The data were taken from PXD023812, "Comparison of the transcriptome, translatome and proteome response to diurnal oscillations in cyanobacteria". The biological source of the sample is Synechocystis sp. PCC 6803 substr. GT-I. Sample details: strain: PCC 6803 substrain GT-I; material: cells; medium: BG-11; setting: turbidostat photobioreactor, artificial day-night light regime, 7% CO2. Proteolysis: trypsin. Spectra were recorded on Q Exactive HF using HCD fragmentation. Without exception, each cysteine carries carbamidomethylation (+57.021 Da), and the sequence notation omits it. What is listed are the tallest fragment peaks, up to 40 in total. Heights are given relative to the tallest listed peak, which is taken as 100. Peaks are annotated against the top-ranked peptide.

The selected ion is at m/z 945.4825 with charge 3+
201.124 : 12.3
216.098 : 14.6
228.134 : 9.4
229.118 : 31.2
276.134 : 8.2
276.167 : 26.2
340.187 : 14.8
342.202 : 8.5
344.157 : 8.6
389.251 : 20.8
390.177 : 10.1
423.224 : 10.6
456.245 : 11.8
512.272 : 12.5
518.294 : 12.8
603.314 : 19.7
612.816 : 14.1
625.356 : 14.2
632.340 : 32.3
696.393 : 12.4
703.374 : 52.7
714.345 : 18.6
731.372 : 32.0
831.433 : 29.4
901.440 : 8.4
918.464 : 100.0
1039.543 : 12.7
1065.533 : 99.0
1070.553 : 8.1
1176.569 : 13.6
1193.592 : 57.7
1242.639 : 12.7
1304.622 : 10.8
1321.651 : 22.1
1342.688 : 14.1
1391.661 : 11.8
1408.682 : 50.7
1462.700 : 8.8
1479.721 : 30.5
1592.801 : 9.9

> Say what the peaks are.
y2 +TR (276.167) | y3 +I (389.251) | y4 +E (518.294) | y5 +N (632.340) | y6 +A (703.374) | y7 +Q (831.433) | y8 +S (918.464) | y9 +F (1065.533) | y10 +Q (1193.592) | y11 +Q (1321.651) | y12 +S (1408.682) | y13 +A (1479.721) | y14 +L (1592.801) | b2 +VE (229.118) | b3 +L (342.202) | b4 +N (456.245) | b5 +F (603.314) | b6 +Q (731.372) | b9 +PLE (1070.553) | b11 +TA (1242.639) | y8-NH3 (901.440) | y10-NH3 (1176.569) | y11-NH3 (1304.622) | y12-NH3 (1391.661) | y13-NH3 (1462.700) | b6-NH3 (714.345) | a2 (201.124) | internal SQ (216.098) | internal LN (228.134) | internal FQ (276.134) | internal PLE (340.187) | internal SQQ (344.157) | internal NFQ (390.177) | internal PLETA (512.272) | internal PLETAL (625.356)

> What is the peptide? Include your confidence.
VELNFQPLETALASQQFSQANEITR
Probability: 0.99

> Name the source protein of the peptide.
Sll1380 protein (sll1380, P74162), residues 46 to 70.

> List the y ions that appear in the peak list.
y2, y3, y4, y5, y6, y7, y8, y9, y10, y11, y12, y13 and y14.

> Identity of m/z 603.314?
What appears at m/z 603.314 is b5, namely the first 5 residues (VELNF), charge 1+.

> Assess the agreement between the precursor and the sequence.
Calculated m/z: 945.4822; error: +0.4 ppm.